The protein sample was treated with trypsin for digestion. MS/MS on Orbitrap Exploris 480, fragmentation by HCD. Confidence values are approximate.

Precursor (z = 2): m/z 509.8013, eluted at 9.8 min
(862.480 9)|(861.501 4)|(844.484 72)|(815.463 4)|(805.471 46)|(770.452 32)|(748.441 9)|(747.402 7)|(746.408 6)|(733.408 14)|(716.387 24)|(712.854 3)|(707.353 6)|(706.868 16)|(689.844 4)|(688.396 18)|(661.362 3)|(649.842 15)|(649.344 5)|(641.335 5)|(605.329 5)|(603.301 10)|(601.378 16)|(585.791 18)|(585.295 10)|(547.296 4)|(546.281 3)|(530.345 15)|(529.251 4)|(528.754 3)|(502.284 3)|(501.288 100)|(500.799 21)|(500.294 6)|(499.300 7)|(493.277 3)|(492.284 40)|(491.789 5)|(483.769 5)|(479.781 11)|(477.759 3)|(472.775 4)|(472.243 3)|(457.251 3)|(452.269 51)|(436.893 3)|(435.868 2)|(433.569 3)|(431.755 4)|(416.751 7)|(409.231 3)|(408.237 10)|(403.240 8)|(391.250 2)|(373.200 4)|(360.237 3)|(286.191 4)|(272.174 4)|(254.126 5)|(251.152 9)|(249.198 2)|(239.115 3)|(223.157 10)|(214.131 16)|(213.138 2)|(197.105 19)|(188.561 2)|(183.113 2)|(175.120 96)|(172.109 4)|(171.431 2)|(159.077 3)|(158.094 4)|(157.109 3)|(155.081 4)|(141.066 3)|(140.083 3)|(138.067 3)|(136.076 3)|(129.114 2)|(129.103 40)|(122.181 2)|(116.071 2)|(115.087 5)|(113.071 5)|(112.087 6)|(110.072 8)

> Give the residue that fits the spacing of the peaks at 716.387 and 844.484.
The spacing of 128.097 matches lysine (K), whose residue mass is 128.095.

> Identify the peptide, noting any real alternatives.
  GRGFAGGIKR 99%

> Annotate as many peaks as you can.
immonium R-NH3 112.09 | immonium R 129.11 | y1-H2O 157.11 | y1-NH3 158.09 | y1 175.12 | b2-NH3 197.11 | b2 214.13 | b3-NH3 254.13 | y2-NH3 286.19 | y8^2 403.24 | y9-NH3^2 472.78 | precursor-H2O^2 500.80 | precursor-NH3^2 501.29 | b6-NH3 529.25 | y5 530.35 | b6 546.28 | b7-H2O 585.30 | y6 601.38 | b7 603.30 | a8 688.40 | b8 716.39 | y7 748.44 | y8 805.47 | b9 844.48

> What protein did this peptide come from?
Large ribosomal subunit protein uL3 (rplC, A0A6N7ILW4, Desulfofundulus thermobenzoicus), residues 116 to 125 (shared; other genes: 1).